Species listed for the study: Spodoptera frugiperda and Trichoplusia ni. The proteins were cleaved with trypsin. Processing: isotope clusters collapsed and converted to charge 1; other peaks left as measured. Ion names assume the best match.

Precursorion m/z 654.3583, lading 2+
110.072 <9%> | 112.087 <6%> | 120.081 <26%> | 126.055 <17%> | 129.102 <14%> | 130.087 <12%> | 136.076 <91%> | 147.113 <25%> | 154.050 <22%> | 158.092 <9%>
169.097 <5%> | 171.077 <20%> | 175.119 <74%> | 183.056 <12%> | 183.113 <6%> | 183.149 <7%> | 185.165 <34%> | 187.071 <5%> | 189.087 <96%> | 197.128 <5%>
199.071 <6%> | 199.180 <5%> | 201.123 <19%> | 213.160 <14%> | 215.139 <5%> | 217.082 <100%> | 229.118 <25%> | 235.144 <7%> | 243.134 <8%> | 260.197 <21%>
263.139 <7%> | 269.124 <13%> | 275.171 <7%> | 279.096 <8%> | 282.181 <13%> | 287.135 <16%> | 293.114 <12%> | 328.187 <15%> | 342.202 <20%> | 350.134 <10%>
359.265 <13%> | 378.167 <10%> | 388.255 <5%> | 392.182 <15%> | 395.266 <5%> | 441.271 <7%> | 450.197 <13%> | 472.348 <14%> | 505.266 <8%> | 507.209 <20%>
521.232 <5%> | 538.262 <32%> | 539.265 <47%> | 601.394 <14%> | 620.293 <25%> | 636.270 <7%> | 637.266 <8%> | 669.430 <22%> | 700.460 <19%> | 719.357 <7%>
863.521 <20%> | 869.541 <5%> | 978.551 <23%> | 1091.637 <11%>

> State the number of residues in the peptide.
Its length is 11 residues.

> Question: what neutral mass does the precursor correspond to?
1306.702 Da, calculated as (m/z − 1.00728) × 2.

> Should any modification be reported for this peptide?
No reportable modification.

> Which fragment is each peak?
217.082 b2; 189.087 a2; 136.076 Y immonium; 147.113 y1; 978.551 y8; 260.197 y2; 507.209 int(DYVE); 863.521 y7; 342.202 int(VEL); 700.460 y6; 392.182 int(LDY); 601.394 y5; 472.348 y4; 129.102 y1-H2O; 359.265 y3; 130.087 y1-NH3; 1091.637 y9; 378.167 int(DYV); 505.266 int(YVEL); 441.271 int(VELV); 199.071 b2-H2O

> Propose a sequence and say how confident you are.
  SELDYVELVIK (very strong, 99%)